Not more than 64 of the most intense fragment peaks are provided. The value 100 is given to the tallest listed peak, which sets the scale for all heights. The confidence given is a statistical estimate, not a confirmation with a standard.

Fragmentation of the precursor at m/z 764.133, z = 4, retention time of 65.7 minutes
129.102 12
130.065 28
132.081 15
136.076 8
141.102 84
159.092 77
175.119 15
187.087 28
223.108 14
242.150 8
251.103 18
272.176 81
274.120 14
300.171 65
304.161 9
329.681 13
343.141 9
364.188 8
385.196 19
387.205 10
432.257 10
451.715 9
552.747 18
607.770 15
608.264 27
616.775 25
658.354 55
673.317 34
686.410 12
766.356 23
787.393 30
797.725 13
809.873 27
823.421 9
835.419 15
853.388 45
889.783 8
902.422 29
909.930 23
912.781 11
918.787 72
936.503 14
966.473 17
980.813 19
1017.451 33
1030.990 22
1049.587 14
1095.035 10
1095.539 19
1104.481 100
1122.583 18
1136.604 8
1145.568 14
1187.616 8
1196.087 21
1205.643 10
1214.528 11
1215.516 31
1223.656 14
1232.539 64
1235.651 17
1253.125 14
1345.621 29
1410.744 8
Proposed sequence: LWSYLTTKELLSSWLQSDDEPEKER
ID confidence: 99%
Modifications: none
Formula: C137H209N33O46
Share of listed intensity explained: 80%
Cleavages seen: 23 of 24
Observed mass: 3052.503 Da
Order taken from the database: P21-E22
Explained peaks:
136.076	immonium Y
159.092	immonium W
175.119	y1
223.108	internal SY-CO
242.150	internal LQ
251.103	internal SY
272.176	a2
274.120	internal WS
300.171	b2
304.161	y2
329.681	y5^2+
364.188	internal SYL
385.196	y6-H2O^2+
387.205	b3
432.257	y3
451.715	y7^2+
552.747	y9^2+
607.770	y10-H2O^2+
608.264	y10-NH3^2+
616.775	y10^2+
658.354	y5
673.317	y11^2+
766.356	y12^2+
787.393	y6
797.725	y20^3+
809.873	y13^2+
835.419	y21^3+
853.388	y14^2+
889.783	y22^3+
902.422	y7
909.930	y15^2+
918.787	y23^3+
966.473	y16^2+
980.813	y24^3+
1017.451	y8
1030.990	y17^2+
1095.035	y18^2+
1095.539	y18^2+ isotope
1104.481	y9
1122.583	b9
1145.568	y19^2+
1196.087	y20^2+
1214.528	y10-H2O
1215.516	y10-NH3
1232.539	y10
1345.621	y11

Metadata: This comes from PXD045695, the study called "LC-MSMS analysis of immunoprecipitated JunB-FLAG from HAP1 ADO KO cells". The specimen is from Homo sapiens. Flag-Trap immunoprecipitation of JUNB-FLAG, on-bead reduction (DTT), alkylation (chloroacetamide), overnight Arg-C digestion, C18 desalting; nanoLC (Ultimate 3000, EASY-spray) coupled to Orbitrap Eclipse, label-free DDA. The sample: strain: HAP1; material: cells; genotype: ADO knockout, transfected with JUNB-FLAG plasmid; health: chronic myelogenous leukemia derived cell line; treatment: non-targeting control siRNA; dose: 25 nM siRNA; medium: IMDM; extract: JUNB-FLAG immunoprecipitation (Flag-Trap), Arg-C digest. Instrument = Orbitrap Eclipse; fragmentation = HCD.